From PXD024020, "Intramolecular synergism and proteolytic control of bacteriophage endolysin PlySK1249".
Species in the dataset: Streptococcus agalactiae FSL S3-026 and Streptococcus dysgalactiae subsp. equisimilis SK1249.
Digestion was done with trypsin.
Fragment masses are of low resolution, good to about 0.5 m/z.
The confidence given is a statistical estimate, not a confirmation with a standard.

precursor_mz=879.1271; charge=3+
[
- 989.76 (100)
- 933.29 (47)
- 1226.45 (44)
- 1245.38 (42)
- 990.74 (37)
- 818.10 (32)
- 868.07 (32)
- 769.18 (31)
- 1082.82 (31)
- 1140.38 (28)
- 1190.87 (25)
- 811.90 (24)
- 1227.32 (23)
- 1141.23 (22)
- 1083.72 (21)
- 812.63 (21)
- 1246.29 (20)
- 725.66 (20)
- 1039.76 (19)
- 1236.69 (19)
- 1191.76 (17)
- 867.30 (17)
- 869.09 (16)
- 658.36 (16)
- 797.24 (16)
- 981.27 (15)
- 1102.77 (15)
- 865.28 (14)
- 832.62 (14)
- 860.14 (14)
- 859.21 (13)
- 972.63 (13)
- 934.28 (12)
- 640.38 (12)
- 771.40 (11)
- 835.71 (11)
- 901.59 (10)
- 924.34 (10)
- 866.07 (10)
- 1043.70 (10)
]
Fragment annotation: no ion series assigned
Assignment: none found
Neutral mass: 2634.359 Da